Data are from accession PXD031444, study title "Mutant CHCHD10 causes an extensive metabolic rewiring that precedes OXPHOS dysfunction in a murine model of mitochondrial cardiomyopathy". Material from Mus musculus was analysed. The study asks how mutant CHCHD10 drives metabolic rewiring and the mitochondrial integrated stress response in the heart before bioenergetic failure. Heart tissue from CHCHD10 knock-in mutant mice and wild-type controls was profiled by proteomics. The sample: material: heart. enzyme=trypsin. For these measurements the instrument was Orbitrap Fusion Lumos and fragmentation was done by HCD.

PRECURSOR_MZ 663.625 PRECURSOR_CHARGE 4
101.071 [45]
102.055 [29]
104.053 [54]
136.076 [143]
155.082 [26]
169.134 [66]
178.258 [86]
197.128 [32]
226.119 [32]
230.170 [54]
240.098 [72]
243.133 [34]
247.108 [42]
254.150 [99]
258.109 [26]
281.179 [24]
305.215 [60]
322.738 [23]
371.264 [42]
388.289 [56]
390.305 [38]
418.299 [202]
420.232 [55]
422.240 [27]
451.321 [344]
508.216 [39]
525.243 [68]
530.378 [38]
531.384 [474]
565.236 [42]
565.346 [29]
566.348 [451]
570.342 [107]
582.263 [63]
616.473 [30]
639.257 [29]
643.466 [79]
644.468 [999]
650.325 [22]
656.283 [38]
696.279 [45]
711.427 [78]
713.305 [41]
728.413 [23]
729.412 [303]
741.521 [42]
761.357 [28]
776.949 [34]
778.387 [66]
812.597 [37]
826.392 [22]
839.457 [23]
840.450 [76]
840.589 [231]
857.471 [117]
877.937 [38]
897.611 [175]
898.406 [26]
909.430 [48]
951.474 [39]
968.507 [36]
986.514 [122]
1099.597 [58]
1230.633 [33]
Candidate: [TMTpro]-LILPVGPAGGNQMLEQYDK[TMTpro] (prob. 99%)
PTMs: a TMTpro tag on the N-terminus and a TMTpro tag on K19
Calculated monoisotopic mass: 2650.4650 Da
Matched intensity: 79%
Bond coverage: 13 of 18
Protein's organism: Mus musculus
Neutral mass: 2650.471 Da
Fragment annotation: 101.071 [imm Q]; 102.055 [imm E]; 104.053 [imm M]; 136.076 [imm Y]; 155.082 [internal GP]; 169.134 [internal PV-28]; 197.128 [internal PV]; 226.119 [internal GPA]; 240.098 [internal EQ-18]; 243.133 [internal LE]; 254.150 [internal PVG]; 258.109 [internal EQ]; 305.215 [tag ion]; 390.305 [a1]; 418.299 [b1]; 420.232 [y4-18^2]; 422.240 [internal PVGPA]; 451.321 [y1]; 525.243 [internal PAGGNQ]; 531.384 [b2]; 566.348 [y2]; 616.473 [a3]; 644.468 [b3]; 729.412 [y3]; 741.521 [b4]; 812.597 [a5]; 839.457 [y4-18]; 840.450 [y4-17]; 840.589 [b5]; 857.471 [y4]; 877.937 [y13^2]; 897.611 [b6]; 968.507 [y5-18]; 986.514 [y5]; 1099.597 [y6]; 1230.633 [y7]